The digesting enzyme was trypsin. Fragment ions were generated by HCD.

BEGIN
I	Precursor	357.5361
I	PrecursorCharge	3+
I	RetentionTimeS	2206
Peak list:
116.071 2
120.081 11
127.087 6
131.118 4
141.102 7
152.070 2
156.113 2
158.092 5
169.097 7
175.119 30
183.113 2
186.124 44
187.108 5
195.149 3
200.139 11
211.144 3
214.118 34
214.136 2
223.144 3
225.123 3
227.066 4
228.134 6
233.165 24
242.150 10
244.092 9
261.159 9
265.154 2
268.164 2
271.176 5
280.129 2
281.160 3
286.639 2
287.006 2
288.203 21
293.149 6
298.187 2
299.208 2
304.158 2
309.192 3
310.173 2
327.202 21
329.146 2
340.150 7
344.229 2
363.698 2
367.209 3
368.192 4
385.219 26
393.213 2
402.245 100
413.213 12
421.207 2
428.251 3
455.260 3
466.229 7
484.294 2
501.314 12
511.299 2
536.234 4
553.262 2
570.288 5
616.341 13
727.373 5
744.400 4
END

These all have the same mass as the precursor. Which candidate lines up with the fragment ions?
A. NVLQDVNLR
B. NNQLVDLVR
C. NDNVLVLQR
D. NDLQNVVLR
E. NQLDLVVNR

A
Compare the matched b and y ions: 10 for A, 1 for B, 1 for C, 2 for D and 1 for E.

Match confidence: secure, 99%
Matched peaks: {"175.119": "y(1)", "288.203": "y(2)", "402.245": "y(3)", "501.314": "y(4)", "616.341": "y(5)", "744.400": "y(6)", "214.118": "b(2)", "327.202": "b(3)", "455.260": "b(4)", "570.288": "b(5)", "158.092": "y(1)-NH3", "271.176": "y(2)-NH3", "385.219": "y(3)-NH3", "727.373": "y(6)-NH3", "363.698": "y(6)-H2O++", "309.192": "b(3)-H2O", "310.173": "b(3)-NH3", "553.262": "b(5)-NH3", "186.124": "a(2)", "299.208": "a(3)", "200.139": "int NL-CO", "228.134": "int NL", "242.150": "int LQ", "244.092": "int QD", "329.146": "int DVN"}